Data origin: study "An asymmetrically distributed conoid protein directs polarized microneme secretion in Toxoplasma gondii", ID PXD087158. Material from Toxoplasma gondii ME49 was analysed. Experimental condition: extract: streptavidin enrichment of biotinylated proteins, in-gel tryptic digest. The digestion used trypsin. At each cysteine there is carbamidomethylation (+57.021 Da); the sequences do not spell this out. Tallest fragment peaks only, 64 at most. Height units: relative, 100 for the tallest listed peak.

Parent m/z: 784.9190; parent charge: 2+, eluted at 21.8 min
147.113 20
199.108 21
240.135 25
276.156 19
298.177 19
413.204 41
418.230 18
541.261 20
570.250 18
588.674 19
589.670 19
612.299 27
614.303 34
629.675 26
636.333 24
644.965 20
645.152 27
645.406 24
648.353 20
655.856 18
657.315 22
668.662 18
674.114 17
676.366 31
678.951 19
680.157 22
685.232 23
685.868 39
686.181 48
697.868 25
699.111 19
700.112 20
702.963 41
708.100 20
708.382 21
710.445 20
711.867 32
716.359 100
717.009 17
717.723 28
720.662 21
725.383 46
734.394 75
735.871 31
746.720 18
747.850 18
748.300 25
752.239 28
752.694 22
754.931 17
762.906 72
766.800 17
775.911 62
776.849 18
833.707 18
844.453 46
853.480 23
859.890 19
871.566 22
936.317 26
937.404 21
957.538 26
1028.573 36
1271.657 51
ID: TPVDQALKPNSAAEK
How sure: 0.99
Competing matches: none
Mass error: +1.8 ppm; Intensity explained: 42%; Taxon: Toxoplasma gondii; Order taken from the database: P9-S11
Fragment assignments: y1 at 147.113 | b2 at 199.108 | y2 at 276.156 | b3 at 298.177 | b4 at 413.204 | y4 at 418.230 | b5 at 541.261 | int(PNSAAE) at 570.250 | b6 at 612.299 | y12^2 at 636.333 | y13^2 at 685.868 | b14^2 at 711.867 | y7 at 716.359 | b7 at 725.383 | y14^2 at 734.394 | precursor-H2O^2 at 775.911 | y8 at 844.453 | b8 at 853.480 | y9 at 957.538 | y10 at 1028.573 | y12 at 1271.657